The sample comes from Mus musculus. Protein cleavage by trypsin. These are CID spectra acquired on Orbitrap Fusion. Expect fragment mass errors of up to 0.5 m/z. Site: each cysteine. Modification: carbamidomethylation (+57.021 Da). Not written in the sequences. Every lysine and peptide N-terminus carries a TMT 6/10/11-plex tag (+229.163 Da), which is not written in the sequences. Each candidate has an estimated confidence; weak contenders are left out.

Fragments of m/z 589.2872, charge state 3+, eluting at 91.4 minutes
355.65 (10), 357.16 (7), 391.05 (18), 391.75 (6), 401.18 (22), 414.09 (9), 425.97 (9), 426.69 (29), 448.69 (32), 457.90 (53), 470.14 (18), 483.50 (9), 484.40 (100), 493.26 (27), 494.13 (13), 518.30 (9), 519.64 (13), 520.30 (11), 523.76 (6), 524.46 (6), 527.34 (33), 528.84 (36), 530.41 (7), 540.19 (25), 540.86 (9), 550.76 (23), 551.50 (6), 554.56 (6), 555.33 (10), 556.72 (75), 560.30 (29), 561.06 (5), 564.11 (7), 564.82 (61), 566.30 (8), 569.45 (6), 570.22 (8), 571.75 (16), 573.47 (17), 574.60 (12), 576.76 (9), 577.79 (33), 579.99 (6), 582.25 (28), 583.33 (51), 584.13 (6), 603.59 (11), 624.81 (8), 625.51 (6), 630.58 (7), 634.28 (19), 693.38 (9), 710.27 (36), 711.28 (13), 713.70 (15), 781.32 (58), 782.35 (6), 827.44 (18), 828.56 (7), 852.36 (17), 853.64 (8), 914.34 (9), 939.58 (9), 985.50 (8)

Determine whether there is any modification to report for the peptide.
Yes. The peptide carries the following: phosphorylation on T10.

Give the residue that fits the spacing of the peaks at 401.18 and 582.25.
The interval measures 181.07 and matches threonine (T) with phosphorylation, residue mass 181.01.

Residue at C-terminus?
R (arginine).

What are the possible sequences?
1. PVTWNSAAQT[Phospho]PER, very high, 99%

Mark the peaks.
b7-H2O++ or y4-H3PO4 484.40, precursor-H3PO4+++ 556.72, y6 781.32, b6++ 457.90, precursor-H2O+++ 583.33, b8++ 528.84, y5 710.27, b3 or y9++ 527.34, b6-H2O++ 448.69, y7++ 426.69, y4 582.25, b7++ 493.26, y3 401.18, b10-H3PO4++ 634.28, y8++ 470.14, y6++ 391.05, b5 827.44, y7 852.36, y5 isotope 711.28, y5++ 355.65, b7 985.50, b5 isotope 828.56, y6 isotope 782.35

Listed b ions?
b5, b6, b7 and b8.

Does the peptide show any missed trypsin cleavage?
No, none.